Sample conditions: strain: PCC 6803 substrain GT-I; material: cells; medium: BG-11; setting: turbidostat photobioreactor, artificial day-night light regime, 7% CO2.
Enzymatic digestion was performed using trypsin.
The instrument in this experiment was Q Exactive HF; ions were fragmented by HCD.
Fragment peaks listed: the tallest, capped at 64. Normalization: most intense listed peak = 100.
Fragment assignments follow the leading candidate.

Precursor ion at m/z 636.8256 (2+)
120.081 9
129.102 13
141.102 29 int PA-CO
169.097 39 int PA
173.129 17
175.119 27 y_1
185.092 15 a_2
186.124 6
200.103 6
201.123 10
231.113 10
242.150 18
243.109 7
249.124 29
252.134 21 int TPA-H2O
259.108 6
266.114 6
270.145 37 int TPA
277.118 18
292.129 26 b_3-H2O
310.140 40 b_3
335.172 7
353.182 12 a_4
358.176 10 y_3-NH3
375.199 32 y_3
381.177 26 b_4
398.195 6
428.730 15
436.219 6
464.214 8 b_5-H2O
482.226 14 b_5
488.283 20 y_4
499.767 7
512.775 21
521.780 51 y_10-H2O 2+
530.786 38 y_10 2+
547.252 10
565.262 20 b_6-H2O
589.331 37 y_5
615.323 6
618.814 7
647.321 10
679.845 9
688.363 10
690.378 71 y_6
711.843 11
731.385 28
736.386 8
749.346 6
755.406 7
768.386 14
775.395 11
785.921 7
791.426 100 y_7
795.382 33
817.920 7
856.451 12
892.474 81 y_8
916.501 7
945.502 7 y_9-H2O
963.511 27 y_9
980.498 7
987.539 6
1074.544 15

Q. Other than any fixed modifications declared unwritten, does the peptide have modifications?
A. Yes, it bears cyclisation to pyroglutamate on the N-terminus.

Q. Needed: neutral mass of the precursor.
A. 1271.637 Da [(m/z − 1.00728) × 2].

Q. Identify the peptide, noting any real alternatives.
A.
1) [-17.0265]-QTPATTTTLAER - near certain